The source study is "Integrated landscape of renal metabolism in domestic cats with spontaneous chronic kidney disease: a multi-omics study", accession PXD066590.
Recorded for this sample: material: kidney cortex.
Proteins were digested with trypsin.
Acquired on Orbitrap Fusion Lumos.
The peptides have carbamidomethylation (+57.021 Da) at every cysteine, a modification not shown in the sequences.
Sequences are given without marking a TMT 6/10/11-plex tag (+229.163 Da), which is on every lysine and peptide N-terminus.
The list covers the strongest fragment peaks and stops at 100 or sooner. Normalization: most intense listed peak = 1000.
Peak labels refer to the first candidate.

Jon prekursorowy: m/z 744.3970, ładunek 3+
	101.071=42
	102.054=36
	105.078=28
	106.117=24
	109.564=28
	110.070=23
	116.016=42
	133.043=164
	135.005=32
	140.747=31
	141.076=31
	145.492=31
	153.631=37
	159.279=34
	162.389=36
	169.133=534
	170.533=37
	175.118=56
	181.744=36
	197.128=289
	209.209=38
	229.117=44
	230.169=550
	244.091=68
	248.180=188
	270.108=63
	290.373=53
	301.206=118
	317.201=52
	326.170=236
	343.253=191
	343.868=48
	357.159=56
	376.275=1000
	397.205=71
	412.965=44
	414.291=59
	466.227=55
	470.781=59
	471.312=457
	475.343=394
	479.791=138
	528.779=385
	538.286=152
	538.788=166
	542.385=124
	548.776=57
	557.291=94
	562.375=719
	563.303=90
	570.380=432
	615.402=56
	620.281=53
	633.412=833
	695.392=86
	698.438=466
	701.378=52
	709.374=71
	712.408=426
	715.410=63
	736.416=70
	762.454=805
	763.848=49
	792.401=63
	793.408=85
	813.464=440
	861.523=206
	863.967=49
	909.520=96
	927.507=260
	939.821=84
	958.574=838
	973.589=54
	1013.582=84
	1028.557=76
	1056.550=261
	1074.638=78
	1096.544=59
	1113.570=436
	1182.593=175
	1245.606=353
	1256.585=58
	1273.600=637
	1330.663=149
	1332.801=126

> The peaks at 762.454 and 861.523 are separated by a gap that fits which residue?
It works out to 99.069, which fits valine (V) (residue mass 99.068).

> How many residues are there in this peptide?
It contains 16 residues.

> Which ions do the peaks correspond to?
y1 376.275
y2 475.343
y3 562.375
y4 633.412
y5 762.454
y6 861.523
y7 958.574
y7^2+ 479.791
b1 343.253
b2 471.312
b3 570.380
b4 698.438
b5 813.464
b6 927.507
b7 1056.550
b8 1113.570
b9 1273.600
y4-H2O 615.402
y7-H2O^2+ 470.781
b8-NH3 1096.544
b9-NH3 1256.585
a3 542.385
a7 1028.557
a9 1245.606
int. PV-CO 169.133
int. PV 197.128
int. VE 229.117
int. QD 244.091
int. PVE 326.170
int. CPV 357.159
int. PVEA 397.205
Imm-Q 101.071
Imm-E 102.054
Imm-C(cam) 133.043
cleaved tag 230.169

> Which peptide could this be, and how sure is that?
IQVQDNEGCPVEASVK (prob. 99%)